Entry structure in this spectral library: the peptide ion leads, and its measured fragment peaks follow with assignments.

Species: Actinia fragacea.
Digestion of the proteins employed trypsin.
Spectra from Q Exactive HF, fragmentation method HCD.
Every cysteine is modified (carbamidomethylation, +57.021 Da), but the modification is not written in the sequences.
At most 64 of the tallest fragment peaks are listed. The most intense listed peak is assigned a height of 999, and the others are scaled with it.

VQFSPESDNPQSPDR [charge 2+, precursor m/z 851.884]
1475.637 489 y13
1458.627 32
1328.570 376 y12
1243.657 62
1241.537 999 y11
1144.481 86 y10
1098.453 48
1067.427 36
1015.441 172 y9
928.410 45 y8
915.496 47
914.493 43
861.422 40
835.397 131
834.410 83
813.384 300 y7
793.846 34 y14-17(2+)
699.342 240 y6
664.787 93 y12(2+)
653.253 32
640.329 33
621.274 265 y11(2+)
612.762 34 y11-17(2+)
612.263 32 y11-18(2+)
561.302 63
543.203 55 int. PESDN
478.208 76
474.230 148 y4
474.166 35
462.237 78 b4
462.202 34
461.180 54
445.209 37 b4-17
444.224 67 b4-18
429.163 72 int. PESD
417.213 36
404.197 64
387.199 196 y3
375.225 48
375.202 165 b3
346.141 41
345.155 32
336.203 71
303.788 57
292.129 46
284.125 34
276.134 32 int. QF
262.086 43
248.139 32 int. QF-28
244.166 62
235.108 50 int. FS
228.148 39
228.135 896 b2
227.103 103 int. PE
211.108 212 b2-17
200.139 46 a2
175.119 144 y1
159.092 60
137.946 39
129.102 63
120.081 72 immonium F
117.103 226
110.072 44
101.071 40 immonium Q
Probability correct: 90%

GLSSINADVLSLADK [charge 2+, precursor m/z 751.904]
1332.693 182 y13
1245.662 124 y12
1158.632 231 y11
1056.510 40
1045.546 999 y10
1034.438 43
1028.521 90 y10-17
935.373 106
931.503 384 y9
860.467 357 y8
821.332 35
745.441 192 y7
695.365 51
661.300 35
646.373 293 y6
600.292 44
599.337 31
582.283 50
537.264 33
533.290 379 y5
513.263 60
468.242 40
446.258 135 y4
440.248 100 b5-18
430.263 87
422.237 41
412.253 105
405.210 44
400.182 62 int. NADV
395.226 40
353.216 42
345.175 90 b4
333.175 168 y3
327.164 336 b4-18
326.206 38
315.165 40 y3-18
309.154 269
303.786 30
301.112 34 int. NAD
300.154 38 int. LAD
282.144 63
270.143 122
262.139 96 y2
258.143 136 b3
252.133 31
240.133 137 b3-18
239.175 42
228.133 52 int. IN
223.106 31
213.122 42
205.096 38
201.122 88 int. LS
186.086 45 int. NA
177.101 31
175.118 35
175.071 56 int. SS
173.127 135 int. LS-28
171.112 410 b2
157.060 51 int. SS-18
147.112 65 y1
143.117 410 a2
129.102 41 y1-18
120.080 80
116.169 47
Probability correct: 99%

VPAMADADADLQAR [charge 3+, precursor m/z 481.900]
800.447 227
794.445 149
771.328 374 b8
759.407 254
734.415 190
705.390 304
685.422 311
673.359 205 y6
656.302 158 b7
624.342 999
602.322 723 y5
585.264 232 b6
572.337 272
565.285 171
541.168 315
487.296 760 y4
486.199 220 int. PAMAD
458.270 160
454.264 202
399.204 143 b4
379.207 300
374.213 777 y3
371.192 169
331.673 209
312.675 157
299.169 141
279.096 249
268.165 155 b3
254.160 255
251.102 207
246.155 377 y2
233.091 133
226.117 159
215.138 191
213.086 179
201.122 382
197.127 220 b2
196.059 238
187.070 267
186.086 281
185.091 133
177.101 255
175.118 458 y1
169.096 203
169.060 145
159.091 167
159.076 270
158.092 132 y1-17
155.117 127
147.112 320
143.118 155
141.101 150
141.065 135
136.075 980
132.102 156
130.085 155
129.102 589
120.080 618
116.070 221
110.071 405
106.050 180
104.053 189 immonium M
102.055 166
101.071 187 immonium Q
Probability correct: 99%

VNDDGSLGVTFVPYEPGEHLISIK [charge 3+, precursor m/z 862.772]
1481.798 70 y13
1382.726 999 y12
1364.723 49 y12-18
1344.631 150
1285.673 90 y11
1236.620 67
1218.608 54
1197.560 126
1122.611 116 y10
1105.507 68 b11
1087.497 47 b11-18
1084.478 302
1036.501 106
1027.458 68
1004.554 198
1003.552 151
993.567 691 y9
940.431 128 b10-18
923.418 88
896.418 419
829.460 71
758.319 45
741.902 50
716.370 51
710.452 93 y6
691.865 378 y12(2+)
647.347 91 int. PGEHLI
613.403 52
573.393 53 y5
552.803 67 y10-18(2+)
534.266 77 int. PGEHL
528.315 78
504.278 51
502.780 48
500.320 56
497.288 156 y9(2+)
430.191 50
415.232 52
405.212 79 int. GVTF
390.164 274 int. PYE
387.201 87
381.247 53
353.253 94
348.190 54 int. VTF
347.227 83 y3
345.103 47 int. NDD
330.179 45 int. VTF-18
329.144 58 b3
268.164 192
261.122 200 int. PY
258.143 61 int. GSL
249.122 117 int. TF
240.133 80 int. GSL-18
233.127 189 int. PY-28
230.076 62 int. ND
221.127 60 int. TF-28
214.118 137 b2
197.091 58 b2-17
169.096 62
155.081 87 int. PG
153.633 45
147.112 50 y1
136.075 103 immonium Y
120.080 350 immonium F
Probability correct: 99%

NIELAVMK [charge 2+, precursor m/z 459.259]
813.450 101
803.462 62 y7
755.461 55
744.419 51
730.426 35
717.414 32
690.382 437 y6
672.371 143 y6-18
658.410 91
629.396 33
561.340 201 y5
545.327 100
516.311 31
507.242 36
490.260 28
448.257 163 y4
442.231 90
432.243 56
413.237 90 int. ELAV
407.228 105
395.227 52
385.243 46
378.235 137
377.220 132 y3
367.232 49
366.200 50
357.175 37 b3
323.122 51
317.217 29
314.169 212 int. ELA
296.159 51 int. ELA-18
284.196 48 int. LAV
278.152 317 y2
260.142 47 y2-18
243.133 103 int. IE
233.128 30
230.112 40
228.133 136 b2
215.138 94 int. IE-28
211.143 54
211.107 48 b2-17
210.040 31
201.123 109
200.139 999 a2
187.107 43
185.127 31 int. LA
183.149 65
183.112 199
175.118 38
173.128 81
171.112 43 int. AV
159.112 79
155.117 161
147.112 227 y1
147.076 39
143.117 58 int. AV-28
141.102 97
136.075 217
130.086 120 y1-17
129.102 192 y1-18
120.080 71
110.071 29
104.053 60 immonium M
102.055 72 immonium E
Probability correct: 99%